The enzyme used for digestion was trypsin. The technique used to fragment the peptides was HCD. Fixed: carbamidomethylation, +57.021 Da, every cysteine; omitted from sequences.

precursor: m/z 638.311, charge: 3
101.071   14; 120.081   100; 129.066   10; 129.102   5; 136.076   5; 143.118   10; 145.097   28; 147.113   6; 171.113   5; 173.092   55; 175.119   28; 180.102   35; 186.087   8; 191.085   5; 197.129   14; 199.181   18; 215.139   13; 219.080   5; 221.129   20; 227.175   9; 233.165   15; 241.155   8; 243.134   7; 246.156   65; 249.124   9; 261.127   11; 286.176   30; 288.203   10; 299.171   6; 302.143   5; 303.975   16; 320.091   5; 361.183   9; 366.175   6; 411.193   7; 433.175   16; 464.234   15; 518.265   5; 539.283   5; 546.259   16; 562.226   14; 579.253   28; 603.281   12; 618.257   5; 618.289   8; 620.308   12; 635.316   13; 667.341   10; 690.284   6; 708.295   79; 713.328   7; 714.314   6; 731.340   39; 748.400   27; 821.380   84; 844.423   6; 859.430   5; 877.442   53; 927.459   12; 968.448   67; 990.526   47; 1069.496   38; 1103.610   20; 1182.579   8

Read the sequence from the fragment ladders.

Converting the precursor at m/z 638.311 (3+) to neutral mass gives 1911.911 Da.

The y-ion series, read from the C-terminus, with a start of 19.018 (water plus a proton):
y1 175.119: +156.101 = R
y2 246.156: +71.037 = A
y3 361.183: +115.027 = D
y ion 579.253: +218.070 = a gap, perhaps A + M(+15.99), or M + S
y ion 708.295: +129.042 = E
y ion 821.380: +113.085 = L/I
y ion 968.448: +147.068 = F
y ion 1069.496: +101.048 = T
y ion 1182.579: +113.083 = L/I
Remaining mass between the last y ion and MH+: 730.34 = a gap of unknown composition

For the b series, read from the N-terminus and start from a proton (1.007):
b2 261.127: +260.120 = a gap, perhaps L/I + M(+15.99), or P + Y
b4 433.175: +172.048 = a gap, perhaps D + G
b5 546.259: +113.084 = L/I
b6 603.281: +57.022 = G
b7 731.340: +128.059 = Q
b8 844.423: +113.083 = L/I

Sequence with mass gaps: {260.120}{172.048}LGQLTFLE{218.070}DAR. Leu and Ile weigh the same, so both are written L.

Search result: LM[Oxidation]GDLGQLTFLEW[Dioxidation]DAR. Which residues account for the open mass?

LM[Oxidation] weighs 260.119, for the gap of 260.120.
GD weighs 172.048, for the gap of 172.048.
W[Dioxidation] weighs 218.069, for the gap of 218.070.
Total: 1911.904 Da calculated, 1911.911 Da from the precursor.

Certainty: strong, 90%
Peaks accounted for:
* 120.08 = imm(F)
* 821.38 = y6
* 708.30 = y5
* 968.45 = y7
* 246.16 = y2
* 731.34 = b7
* 1069.50 = y8
* 579.25 = y4
* 175.12 = y1
* 221.13 = int TF-CO
* 433.18 = b4
* 546.26 = b5
* 562.23 = y4-NH3
* 101.07 = imm(Q)
* 197.13 = b2-CH4SO
* 215.14 = int LT
* 927.46 = b9-H2O
* 603.28 = b6
* 261.13 = b2
* 667.34 = b7-CH4SO
* 143.12 = int LG-CO
* 361.18 = y3
* 249.12 = int TF
* 186.09 = int GQ
* 1182.58 = y9
* 243.13 = int LE
* 713.33 = b7-H2O
* 411.19 = y6++
* 690.28 = y5-H2O
* 299.17 = int LGQ
* 844.42 = b8
* 714.31 = b7-NH3
* 518.27 = a5
* 539.28 = b6-CH4SO
* 171.11 = int LG
* 320.09 = int M[Oxidation]GD